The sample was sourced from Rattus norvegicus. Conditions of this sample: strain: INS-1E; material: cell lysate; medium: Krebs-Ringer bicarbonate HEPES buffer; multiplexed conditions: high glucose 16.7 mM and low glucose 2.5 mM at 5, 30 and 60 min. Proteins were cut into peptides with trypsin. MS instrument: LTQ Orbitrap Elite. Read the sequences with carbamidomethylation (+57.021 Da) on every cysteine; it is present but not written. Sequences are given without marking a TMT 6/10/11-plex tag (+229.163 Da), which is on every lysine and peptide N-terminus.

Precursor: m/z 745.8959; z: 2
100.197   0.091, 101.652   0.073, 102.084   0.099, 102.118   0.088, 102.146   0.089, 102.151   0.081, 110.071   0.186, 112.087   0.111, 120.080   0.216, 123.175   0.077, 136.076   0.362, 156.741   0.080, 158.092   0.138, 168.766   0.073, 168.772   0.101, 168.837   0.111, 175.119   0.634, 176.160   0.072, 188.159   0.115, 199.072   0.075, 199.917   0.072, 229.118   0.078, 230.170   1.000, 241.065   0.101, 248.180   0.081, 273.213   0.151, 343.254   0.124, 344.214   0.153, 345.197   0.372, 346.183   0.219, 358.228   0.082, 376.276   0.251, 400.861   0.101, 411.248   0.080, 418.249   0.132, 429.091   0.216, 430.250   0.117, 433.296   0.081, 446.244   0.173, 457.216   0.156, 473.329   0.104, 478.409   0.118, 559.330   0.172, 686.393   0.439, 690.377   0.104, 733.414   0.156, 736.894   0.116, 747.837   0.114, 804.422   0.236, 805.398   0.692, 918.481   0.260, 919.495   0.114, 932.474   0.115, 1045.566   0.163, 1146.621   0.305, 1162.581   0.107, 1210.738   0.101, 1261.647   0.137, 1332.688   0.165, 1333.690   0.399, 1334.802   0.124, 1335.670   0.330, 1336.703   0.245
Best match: DTLMN(+0.98)LVQGNR (very strong)
Modifications: deamidation on N5; Chemical formula: C59[13C]4H108N17[15N]O21S; Calculated monoisotopic mass: 1489.7762 Da; Mass error: +0.7 ppm; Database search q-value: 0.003
Explained peaks: R-NH3 immonium = 112.087, y1-NH3 = 158.092, y1 = 175.119, cleaved tag = 230.170, b1 = 345.197, y3 = 346.183, a2 = 418.249, b2 = 446.244, y4-NH3 = 457.216, b3 = 559.330, y6 = 686.393, b4 = 690.377, parent-H2O^2 = 736.894, b5 = 805.398, b6 = 918.481